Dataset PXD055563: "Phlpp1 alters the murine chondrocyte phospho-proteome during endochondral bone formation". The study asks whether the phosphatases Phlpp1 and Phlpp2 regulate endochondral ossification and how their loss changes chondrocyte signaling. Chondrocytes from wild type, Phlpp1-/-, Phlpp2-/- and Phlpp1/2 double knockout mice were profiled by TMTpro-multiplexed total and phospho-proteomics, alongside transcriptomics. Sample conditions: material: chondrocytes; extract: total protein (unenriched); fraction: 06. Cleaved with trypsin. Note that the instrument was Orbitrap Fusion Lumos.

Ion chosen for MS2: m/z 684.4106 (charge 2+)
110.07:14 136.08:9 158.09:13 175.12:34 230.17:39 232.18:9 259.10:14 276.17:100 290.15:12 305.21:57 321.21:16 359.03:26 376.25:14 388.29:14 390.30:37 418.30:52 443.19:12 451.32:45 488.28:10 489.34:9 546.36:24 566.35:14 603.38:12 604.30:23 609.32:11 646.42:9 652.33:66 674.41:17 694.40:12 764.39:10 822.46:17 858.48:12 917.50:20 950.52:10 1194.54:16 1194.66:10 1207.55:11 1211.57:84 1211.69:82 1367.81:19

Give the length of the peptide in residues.
A total of 7 residues.

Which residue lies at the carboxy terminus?
Lysine, symbol K.

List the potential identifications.
[+304.2071]-IQGAQDK[+304.2071]
Match confidence: 0.99

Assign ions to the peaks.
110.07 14 ?
136.08 9 ?
158.09 13 ?
175.12 34 ?
230.17 39 ?
232.18 9 ?
259.10 14 ?
276.17 100 ?
290.15 12 ?
305.21 57 intact tag
321.21 16 ?
359.03 26 ?
376.25 14 ?
388.29 14 ?
390.30 37 a1
418.30 52 b1
443.19 12 ?
451.32 45 y1
488.28 10 ?
489.34 9 ?
546.36 24 b2
566.35 14 y2
603.38 12 b3
604.30 23 ?
609.32 11 ?
646.42 9 a4
652.33 66 ?
674.41 17 b4
694.40 12 y3
764.39 10 ?
822.46 17 y5
858.48 12 ?
917.50 20 b6
950.52 10 y6
1194.54 16 ?
1194.66 10 ?
1207.55 11 ?
1211.57 84 ?
1211.69 82 ?
1367.81 19 precursor

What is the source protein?
Perilipin-2 (Plin2, P43883), residues 272 to 278.

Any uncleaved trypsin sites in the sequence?
The peptide contains none.

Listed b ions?
b1, b2, b3, b4 and b6.